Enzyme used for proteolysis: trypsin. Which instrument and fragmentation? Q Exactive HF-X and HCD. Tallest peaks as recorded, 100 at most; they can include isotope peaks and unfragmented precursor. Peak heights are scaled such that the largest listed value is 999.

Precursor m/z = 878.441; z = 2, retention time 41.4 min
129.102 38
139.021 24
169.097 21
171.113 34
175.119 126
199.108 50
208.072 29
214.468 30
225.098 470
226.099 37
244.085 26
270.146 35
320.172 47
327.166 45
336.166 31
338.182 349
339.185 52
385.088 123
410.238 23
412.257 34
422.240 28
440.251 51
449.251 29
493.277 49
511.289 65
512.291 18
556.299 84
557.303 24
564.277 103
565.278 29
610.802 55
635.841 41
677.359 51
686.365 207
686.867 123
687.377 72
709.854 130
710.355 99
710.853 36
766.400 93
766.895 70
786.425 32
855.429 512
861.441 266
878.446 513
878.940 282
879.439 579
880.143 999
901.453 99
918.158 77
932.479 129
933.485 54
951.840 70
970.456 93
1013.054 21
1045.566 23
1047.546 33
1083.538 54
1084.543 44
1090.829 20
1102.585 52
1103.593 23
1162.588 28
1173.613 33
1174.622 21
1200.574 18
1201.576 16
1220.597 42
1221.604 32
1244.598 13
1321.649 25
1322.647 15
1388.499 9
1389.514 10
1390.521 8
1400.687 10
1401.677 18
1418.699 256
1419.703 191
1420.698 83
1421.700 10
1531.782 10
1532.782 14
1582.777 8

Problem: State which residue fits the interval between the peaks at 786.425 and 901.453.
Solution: Gap of 115.028 observed, consistent with residue mass 115.027 for aspartate (D).

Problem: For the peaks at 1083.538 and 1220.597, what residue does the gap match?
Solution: The interval measures 137.059 and matches histidine (H), residue mass 137.059.

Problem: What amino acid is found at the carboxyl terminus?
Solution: It is arginine (R).

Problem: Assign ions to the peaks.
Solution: y1 +R (175.119), y4 +PFH (556.299), y7 +PAM (855.429), y8 +D (970.456), y9 +L (1083.538), y10 +H (1220.597), y10^2+ (610.802), y11 +T (1321.649), y12 +P (1418.699), y12^2+ (709.854), y13 +L (1531.782), y13^2+ (766.400), b2 +SH (225.098), b3 +L (338.182), b7 (786.425), b8 +D (901.453), b11 +PAM (1200.574), y12-H2O (1400.687), y12-NH3 (1401.677), b3-H2O (320.172), parent^2+ (878.446), internal PA (169.097), internal PT-CO (171.113), internal PT (199.108), internal PTH (336.166), internal HLPT (449.251), internal PTHLD (564.277), b3 isotope (339.185), y4 isotope (557.303), internal PTHLD isotope (565.278), y12^2+ isotope (710.355), y12^2+ 2nd isotope (710.853), y13^2+ isotope (766.895), parent^2+ isotope (878.940), parent^2+ 2nd isotope (879.439), y9 isotope (1084.543), b11 isotope (1201.576), y10 isotope (1221.604), y11 isotope (1322.647), y12 isotope (1419.703), y12 2nd isotope (1420.698), y12 3rd isotope (1421.700), y13 isotope (1532.782)

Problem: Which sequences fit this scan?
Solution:
- SHLPTHLDPAMPFHR	99%

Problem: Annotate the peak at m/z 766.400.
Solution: m/z 766.400 is labelled y13^2+, which refers to the last 13 residues (LPTHLDPAMPFHR), charge 2+.

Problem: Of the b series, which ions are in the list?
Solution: b2, b3, b7, b8 and b11.